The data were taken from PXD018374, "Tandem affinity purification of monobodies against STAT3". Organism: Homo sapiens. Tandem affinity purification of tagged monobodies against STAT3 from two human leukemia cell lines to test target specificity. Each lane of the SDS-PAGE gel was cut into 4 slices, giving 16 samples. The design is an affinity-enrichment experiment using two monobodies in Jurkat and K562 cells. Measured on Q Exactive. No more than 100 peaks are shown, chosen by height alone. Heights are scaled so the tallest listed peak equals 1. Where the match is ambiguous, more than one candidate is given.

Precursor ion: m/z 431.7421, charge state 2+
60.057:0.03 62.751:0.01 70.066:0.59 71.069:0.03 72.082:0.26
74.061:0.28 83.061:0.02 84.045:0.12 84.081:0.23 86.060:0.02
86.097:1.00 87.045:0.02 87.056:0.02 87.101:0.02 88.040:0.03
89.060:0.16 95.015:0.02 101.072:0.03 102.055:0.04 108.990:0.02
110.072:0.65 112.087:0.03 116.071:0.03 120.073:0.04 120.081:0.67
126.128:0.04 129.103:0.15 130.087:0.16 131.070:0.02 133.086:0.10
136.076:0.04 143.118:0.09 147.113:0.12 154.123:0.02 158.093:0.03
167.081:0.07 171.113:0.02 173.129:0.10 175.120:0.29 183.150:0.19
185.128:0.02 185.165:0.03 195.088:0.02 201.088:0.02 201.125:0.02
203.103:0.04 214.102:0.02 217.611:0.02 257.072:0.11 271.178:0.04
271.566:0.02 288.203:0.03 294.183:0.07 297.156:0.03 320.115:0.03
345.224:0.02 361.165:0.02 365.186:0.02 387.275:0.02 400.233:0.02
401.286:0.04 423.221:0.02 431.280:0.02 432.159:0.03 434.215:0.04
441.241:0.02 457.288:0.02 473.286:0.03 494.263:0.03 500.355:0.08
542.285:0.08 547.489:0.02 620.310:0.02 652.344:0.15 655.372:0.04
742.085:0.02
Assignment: AEFK[Acetyl]GIR
Match confidence: 0.35
Other contenders: [Acetyl]-AEFKGIR (confidence 0.30)
Localization is not certain.
Measured neutral mass: 861.470 Da
Peak annotations for the leading candidate:
86.097  Imm-L/I
120.081  Imm-F
175.120  y1
84.045  Imm-E-H2O
143.118  Imm-K(ac)
102.055  Imm-E
271.178  y2-NH3
288.203  y2
158.093  y1-NH3
112.087  Imm-R-NH3
87.101  Imm-L/I isotope
345.224  y3
423.221  prec-NH3++
201.088  b2